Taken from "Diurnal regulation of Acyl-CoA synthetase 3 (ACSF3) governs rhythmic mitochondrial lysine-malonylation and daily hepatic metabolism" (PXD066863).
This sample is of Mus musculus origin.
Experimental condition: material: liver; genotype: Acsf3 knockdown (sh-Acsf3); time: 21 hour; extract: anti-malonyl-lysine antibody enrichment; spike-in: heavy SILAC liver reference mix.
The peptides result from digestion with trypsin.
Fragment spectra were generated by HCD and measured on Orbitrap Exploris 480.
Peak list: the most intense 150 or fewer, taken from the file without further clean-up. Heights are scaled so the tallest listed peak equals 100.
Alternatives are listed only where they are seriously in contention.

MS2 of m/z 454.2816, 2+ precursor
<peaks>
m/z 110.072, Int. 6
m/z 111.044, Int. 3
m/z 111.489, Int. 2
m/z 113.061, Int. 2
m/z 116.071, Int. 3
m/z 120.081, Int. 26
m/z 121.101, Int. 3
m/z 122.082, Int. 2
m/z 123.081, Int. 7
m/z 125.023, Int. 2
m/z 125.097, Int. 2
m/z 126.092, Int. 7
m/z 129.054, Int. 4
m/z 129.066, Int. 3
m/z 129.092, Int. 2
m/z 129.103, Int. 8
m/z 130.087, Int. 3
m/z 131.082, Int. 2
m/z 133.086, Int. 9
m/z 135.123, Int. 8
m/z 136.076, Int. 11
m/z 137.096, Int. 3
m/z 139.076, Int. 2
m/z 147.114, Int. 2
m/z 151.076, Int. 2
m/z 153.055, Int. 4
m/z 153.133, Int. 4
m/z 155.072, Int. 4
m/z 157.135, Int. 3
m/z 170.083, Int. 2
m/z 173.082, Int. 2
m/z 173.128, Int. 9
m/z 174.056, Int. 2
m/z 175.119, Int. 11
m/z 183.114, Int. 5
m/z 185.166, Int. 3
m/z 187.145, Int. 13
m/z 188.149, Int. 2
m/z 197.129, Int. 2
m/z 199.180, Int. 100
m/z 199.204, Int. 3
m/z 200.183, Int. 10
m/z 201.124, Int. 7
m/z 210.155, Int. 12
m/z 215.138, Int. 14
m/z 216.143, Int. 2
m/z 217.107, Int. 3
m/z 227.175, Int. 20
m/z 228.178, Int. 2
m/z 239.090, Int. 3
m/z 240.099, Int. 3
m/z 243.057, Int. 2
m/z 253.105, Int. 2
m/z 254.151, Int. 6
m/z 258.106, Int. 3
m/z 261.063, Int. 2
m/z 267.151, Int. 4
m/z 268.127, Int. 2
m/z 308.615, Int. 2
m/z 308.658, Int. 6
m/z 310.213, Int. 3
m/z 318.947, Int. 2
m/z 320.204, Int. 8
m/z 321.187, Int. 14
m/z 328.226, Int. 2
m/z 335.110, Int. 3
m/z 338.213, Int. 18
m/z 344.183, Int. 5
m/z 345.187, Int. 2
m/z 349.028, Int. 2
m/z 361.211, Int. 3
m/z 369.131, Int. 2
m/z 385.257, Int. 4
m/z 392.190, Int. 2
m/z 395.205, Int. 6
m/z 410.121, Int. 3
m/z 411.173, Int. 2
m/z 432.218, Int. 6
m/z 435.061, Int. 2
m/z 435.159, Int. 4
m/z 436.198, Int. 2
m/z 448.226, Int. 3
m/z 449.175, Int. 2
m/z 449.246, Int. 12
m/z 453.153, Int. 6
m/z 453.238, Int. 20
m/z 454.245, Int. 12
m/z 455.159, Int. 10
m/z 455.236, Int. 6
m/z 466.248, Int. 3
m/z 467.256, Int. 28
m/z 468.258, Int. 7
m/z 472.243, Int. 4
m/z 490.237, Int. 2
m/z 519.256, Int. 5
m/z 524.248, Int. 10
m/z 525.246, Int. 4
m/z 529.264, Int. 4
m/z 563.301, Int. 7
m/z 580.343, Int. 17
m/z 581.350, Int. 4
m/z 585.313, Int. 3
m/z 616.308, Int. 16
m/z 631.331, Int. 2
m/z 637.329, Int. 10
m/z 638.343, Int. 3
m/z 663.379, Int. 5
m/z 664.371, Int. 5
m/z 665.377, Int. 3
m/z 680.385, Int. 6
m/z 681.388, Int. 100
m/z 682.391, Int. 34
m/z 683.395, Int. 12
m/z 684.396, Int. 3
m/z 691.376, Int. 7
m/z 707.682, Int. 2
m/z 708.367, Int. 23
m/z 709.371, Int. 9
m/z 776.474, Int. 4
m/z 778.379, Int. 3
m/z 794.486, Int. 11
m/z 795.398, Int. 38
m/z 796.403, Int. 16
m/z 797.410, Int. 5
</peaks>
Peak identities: y(1) +K(+6) at 153.133 | y(2) +G at 210.155 | y(3) +Q at 338.213 | y(4) +E at 467.256 | y(5) +L at 580.343 | y(6) +T at 681.388 | b(2) +LI at 227.175 | b(3) +T at 328.226 | y(1)-H2O at 135.123 | y(3)-H2O at 320.204 | y(3)-NH3 at 321.187 | y(4)-H2O at 449.246 | y(6)-H2O at 663.379 | b(3)-H2O at 310.213 | a(2) at 199.180 | internal IT-CO at 187.145 | internal IT-H2O at 197.129 | internal IT at 215.138 | internal TLE at 344.183 | internal TLEQ at 472.243 | internal IT-CO M+1 at 188.149 | a(2) M+1 at 200.183 | internal IT M+1 at 216.143 | b(2) M+1 at 228.178 | internal TLE M+1 at 345.187 | y(4) M+1 at 468.258 | y(5) M+1 at 581.350 | y(6) M+1 at 682.391 | y(6) M+2 at 683.395 | y(6) M+3 at 684.396
Candidate peptides:
  LITLEQGK(+6), probability 99%
Modifications: a heavy SILAC label on K8 | Precursor error: +0.5 ppm | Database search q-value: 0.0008 | Source protein: Methylmalonate-semialdehyde/malonate-semialdehyde dehydrogenase [acylating], mitochondrial (Aldh6a1, Q9EQ20) | Residues: 122-129 | Organism: Mus musculus | Order taken from the database: none